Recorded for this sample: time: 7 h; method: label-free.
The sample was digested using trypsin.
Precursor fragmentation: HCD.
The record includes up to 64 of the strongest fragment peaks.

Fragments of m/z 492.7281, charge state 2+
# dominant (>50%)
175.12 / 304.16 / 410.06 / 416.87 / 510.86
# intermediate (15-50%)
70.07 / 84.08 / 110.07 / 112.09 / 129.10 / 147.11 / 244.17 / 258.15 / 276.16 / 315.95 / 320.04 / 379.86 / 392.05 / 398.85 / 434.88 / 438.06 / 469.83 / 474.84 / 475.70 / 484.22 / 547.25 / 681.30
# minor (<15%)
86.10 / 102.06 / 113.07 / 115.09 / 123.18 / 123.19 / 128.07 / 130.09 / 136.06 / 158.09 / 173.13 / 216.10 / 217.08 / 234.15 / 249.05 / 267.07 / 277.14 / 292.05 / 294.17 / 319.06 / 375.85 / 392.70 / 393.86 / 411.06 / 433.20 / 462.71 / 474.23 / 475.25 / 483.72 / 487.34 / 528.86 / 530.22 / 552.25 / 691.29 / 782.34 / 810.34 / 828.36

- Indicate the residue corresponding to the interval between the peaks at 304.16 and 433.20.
  The gap is 129.04, which matches glutamate (E), residue mass 129.04.

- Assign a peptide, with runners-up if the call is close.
  HREEEER [strong]

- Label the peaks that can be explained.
  102.06 is imm(E), 110.07 is imm(H), 112.09 is imm(R-NH3), 158.09 is y(1)-NH3, 175.12 is y(1), 276.16 is b(2)-H2O, 277.14 is b(2)-NH3, 294.17 is b(2), 304.16 is y(2), 433.20 is y(3), 483.72 is precursor-H2O^2, 484.22 is precursor-NH3^2, 552.25 is b(4), 681.30 is b(5), 691.29 is y(5), 782.34 is a(6), 810.34 is b(6)